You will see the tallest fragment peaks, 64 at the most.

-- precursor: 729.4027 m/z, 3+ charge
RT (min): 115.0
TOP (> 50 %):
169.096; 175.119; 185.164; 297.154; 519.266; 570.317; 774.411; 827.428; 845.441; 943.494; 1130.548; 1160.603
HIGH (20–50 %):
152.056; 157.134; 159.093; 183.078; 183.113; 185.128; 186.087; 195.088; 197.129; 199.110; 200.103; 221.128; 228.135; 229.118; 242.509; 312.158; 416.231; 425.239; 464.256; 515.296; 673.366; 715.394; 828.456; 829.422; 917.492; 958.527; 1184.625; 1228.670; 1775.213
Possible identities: {"HGQPVPVIDITALATGTPATAR": "fairly high"}
Mods: none | Elemental formula: C96H160N28O30 | Precursor mass error: +0.3 ppm | Matched intensity: 56% | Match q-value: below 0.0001 | Protein: Chemotaxis signal transduction protein (CheW) (Rmet_3972, Q1LG86) | Protein positions: 47-68 | Species: Cupriavidus metallidurans | Measured neutral mass: 2185.186 Da
Marked peaks:
ion	m/z
internal-AL-28	157.13
internal-PA	169.10
y1	175.12
internal-AL	185.13
internal-GQ	186.09
b2	195.09
internal-PV	197.13
internal-TP	199.11
internal-ID	229.12
internal-PVID	425.24
y5	515.30
b5	519.27
b11-18(2+)	570.32
y7	673.37
b7	715.39
y8	774.41
y9-18	827.43
y9	845.44
b9	943.49
y10	958.53
b12	1228.67

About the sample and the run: The sample was prepared from Cupriavidus metallidurans CH34. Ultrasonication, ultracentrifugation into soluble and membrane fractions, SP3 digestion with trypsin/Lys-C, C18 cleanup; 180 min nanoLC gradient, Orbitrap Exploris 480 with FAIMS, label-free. Recorded for this sample: medium: Tris-buffered mineral salt medium with sodium gluconate. Enzymatic digestion was performed using trypsin. Instrument: Orbitrap Exploris 480, HCD.